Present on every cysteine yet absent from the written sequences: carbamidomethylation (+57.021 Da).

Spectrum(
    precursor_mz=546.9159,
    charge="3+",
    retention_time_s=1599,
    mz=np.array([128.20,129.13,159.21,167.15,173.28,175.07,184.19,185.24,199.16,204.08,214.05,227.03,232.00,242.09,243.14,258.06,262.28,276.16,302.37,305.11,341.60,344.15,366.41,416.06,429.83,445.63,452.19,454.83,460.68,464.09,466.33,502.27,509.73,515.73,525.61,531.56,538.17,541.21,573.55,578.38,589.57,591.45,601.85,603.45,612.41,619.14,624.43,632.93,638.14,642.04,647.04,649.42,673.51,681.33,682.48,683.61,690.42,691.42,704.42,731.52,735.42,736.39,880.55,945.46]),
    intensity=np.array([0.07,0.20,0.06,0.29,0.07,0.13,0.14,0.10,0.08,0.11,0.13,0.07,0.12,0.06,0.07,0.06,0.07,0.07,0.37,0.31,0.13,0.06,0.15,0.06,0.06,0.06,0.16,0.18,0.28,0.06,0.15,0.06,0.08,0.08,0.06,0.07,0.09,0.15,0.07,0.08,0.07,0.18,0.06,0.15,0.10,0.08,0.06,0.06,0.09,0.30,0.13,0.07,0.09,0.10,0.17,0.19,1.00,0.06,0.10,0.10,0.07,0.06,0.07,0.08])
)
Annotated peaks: 175.07 = y(1)+; 242.09 = b(2)-H2O+; 243.14 = b(2)-NH3+; 262.28 = y(2)+; 366.41 = y(6)++; 452.19 = y(8)++; 466.33 = y(4)+; 509.73 = y(9)++ or b(9)-H2O++; 541.21 = parent-H2O+++; 591.45 = y(10)++; 603.45 = y(5)+; 642.04 = y(11)++; 690.42 = y(12)++; 731.52 = y(6)+
Rank 1: QMPTYDGDKHFGSR
Estimated probability: 99%
Alternatives: none found
Elemental formula: C70H103N21O23S | Calculated monoisotopic mass: 1637.7256 Da | Bonds covered: 9 of 13 | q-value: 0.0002 | Precursor neutral mass: 1637.726 Da | Order not fixed by the main ion series: Q1-M2, Y5-D6, G7-D8, F11-G12

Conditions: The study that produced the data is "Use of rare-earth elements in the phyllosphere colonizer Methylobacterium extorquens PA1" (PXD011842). Source organism: Methylorubrum extorquens PA1. Recorded for this sample: strain: PA1; material: bacterial cells. The proteins were cleaved with trypsin. These are HCD spectra acquired on Orbitrap Fusion. Fragments were measured at unit resolution, so match them within 0.5 m/z.